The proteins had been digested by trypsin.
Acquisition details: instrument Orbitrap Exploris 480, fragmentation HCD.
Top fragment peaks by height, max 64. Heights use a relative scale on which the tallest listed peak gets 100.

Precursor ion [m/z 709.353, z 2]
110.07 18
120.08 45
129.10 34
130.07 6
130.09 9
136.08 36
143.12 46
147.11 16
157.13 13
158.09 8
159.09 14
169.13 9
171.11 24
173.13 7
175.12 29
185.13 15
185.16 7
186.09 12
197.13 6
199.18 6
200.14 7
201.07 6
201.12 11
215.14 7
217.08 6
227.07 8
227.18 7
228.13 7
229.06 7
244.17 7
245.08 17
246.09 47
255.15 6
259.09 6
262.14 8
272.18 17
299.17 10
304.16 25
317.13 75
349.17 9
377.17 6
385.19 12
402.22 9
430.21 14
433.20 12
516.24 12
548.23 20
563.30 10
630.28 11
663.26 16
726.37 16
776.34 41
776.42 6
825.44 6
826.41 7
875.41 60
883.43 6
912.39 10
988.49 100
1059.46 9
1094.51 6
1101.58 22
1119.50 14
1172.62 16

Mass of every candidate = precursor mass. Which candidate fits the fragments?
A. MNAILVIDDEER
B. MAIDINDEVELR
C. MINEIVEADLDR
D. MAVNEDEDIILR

Pick A, MNAILVIDDEER. Matched ions (b and y): 13 for A, 1 for B, 1 for C and 1 for D.

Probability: 99%
Ions assigned: 175.12: y1; 304.16: y2; 433.20: y3; 548.23: y4; 663.26: y5; 776.34: y6; 875.41: y7; 988.49: y8; 1101.58: y9; 1172.62: y10; 246.09: b2; 317.13: b3; 430.21: b4; 158.09: y1-NH3; 229.06: b2-NH3; 402.22: a4; 157.13: int AI-CO; 185.13: int AI; 186.09: int NA; 199.18: int IL-CO; 217.08: int DE-CO; 227.07: int DE-H2O; 227.18: int IL; 245.08: int DE; 259.09: int EE; 299.17: int NAI